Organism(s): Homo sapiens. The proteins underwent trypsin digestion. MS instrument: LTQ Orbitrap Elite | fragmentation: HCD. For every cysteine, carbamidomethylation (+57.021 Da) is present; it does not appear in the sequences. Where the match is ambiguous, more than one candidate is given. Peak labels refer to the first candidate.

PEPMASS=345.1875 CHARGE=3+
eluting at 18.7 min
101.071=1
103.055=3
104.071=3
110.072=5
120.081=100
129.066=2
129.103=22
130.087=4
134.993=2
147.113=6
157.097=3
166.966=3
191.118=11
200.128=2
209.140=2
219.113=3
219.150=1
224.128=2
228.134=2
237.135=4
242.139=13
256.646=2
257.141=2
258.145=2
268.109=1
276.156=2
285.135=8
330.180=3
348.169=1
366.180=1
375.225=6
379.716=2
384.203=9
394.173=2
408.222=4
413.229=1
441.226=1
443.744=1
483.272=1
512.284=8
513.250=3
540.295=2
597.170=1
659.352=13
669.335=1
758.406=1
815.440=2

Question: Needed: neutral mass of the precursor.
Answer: Neutral mass = 3 × (m/z − 1.00728) = 1032.541 Da.

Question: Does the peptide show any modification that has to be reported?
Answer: None to report.

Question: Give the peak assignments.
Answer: Imm-F 120.081, y1-H2O 129.103, y5 659.352, a2 191.118, internal-VFH 384.203, internal-FH 285.135, y4 512.284, y3 375.225, y1 147.113, Imm-H 110.072, y1-NH3 130.087, y7(2+) 408.222, internal-HV 237.135, y5(2+) 330.180, b2 219.113, internal-GV 157.097, internal-FHVE 513.250, internal-HV-CO 209.140, y2-H2O 258.145, y6(2+) 379.716, y7 815.440, internal-AG 129.066, internal-FH-CO 257.141, y2 276.156, y4(2+) 256.646, internal-AGV 228.134, b7 758.406, y8(2+) 443.744, internal-AG-CO 101.071, internal-HVE-H2O 348.169, internal-VFHV 483.272, internal-HVE 366.180, internal-GVFH 441.226

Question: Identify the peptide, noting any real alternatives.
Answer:
#1 FAGVFHVEK [confident]

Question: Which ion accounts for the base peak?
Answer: That peak, m/z 120.081, is Imm-F: the immonium ion of phenylalanine.